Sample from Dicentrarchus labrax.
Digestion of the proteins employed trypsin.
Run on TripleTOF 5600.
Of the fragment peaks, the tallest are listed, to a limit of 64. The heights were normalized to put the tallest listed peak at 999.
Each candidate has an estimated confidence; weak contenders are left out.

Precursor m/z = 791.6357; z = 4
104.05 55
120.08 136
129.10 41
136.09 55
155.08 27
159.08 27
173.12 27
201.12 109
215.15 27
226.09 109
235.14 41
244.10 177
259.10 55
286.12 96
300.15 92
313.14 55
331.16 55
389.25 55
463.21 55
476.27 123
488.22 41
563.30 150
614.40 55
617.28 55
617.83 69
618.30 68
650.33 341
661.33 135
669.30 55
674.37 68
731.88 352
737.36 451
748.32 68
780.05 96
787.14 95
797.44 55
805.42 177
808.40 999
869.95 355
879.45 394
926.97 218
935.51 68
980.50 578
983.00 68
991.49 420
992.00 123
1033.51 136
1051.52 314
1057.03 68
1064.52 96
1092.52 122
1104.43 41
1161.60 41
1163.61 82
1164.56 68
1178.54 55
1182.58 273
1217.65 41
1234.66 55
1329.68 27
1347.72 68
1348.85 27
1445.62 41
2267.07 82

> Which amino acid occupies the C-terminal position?
Residue: lysine (K).

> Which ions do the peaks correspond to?
389.25  y3
476.27  y4
563.30  y5
650.33  y6
737.36  y7
808.40  y8
879.45  y9
980.50  y10
1051.52  y11
1182.58  y12
1163.61  b9
1234.66  b10
617.83  b10^2+
1347.72  b11
674.37  b11^2+
731.88  b12^2+
805.42  b13^2+
869.95  b14^2+
926.97  b15^2+
991.49  b16^2+
661.33  b16^3+
1092.52  b18^2+
1178.54  b20^2+
129.10  y1-H2O
1033.51  y11-H2O
1164.56  y12-H2O
2267.07  b19-H2O
201.12  a2
787.14  parent-H2O^4+
331.16  int(TAAS)
120.08  immonium F

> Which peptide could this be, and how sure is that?
DIKEKLC[Propionamide]YVALDFENEMATAASSSSLEK (confident, 99%)